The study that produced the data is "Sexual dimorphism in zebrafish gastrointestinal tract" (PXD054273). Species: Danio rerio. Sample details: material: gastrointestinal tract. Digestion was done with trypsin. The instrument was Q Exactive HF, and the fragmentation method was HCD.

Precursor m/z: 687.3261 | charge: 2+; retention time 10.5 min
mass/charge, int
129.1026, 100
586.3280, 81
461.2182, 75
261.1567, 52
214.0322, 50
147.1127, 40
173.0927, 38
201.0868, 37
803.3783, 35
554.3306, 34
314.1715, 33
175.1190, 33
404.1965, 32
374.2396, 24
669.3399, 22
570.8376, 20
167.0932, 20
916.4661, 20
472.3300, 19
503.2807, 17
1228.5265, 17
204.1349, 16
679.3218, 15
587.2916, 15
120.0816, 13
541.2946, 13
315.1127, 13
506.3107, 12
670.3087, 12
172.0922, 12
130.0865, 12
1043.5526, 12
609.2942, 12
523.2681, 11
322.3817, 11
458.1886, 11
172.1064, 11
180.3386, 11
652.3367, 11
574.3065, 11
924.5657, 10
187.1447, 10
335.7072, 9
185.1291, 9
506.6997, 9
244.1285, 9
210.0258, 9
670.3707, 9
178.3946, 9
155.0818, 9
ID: AEEQIH[Carbamidomethyl]SNFNK [good, 90%]
Molecular formula: C58H88N18O21; Calculated monoisotopic mass: 1372.6371 Da; Precursor mass error: +0.4 ppm; Intensity explained: 35%; Backbone bonds with an ion: 6 of 10; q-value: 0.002; Precursor neutral mass: 1372.638 Da; Order taken from the database: A1-E2, E3-Q4, S7-F9
Assigned peaks: y(1)-H2O 129.1026, y(2) 261.1567, y(1) 147.1127, a(2) 173.0927, b(2) 201.0868, y(6) 803.3783, y(7) 916.4661, y(9)++ 587.2916, imm F 120.0816, y(1)-NH3 130.0865, y(5) 609.2942, b(4) 458.1886, y(2)-NH3 244.1285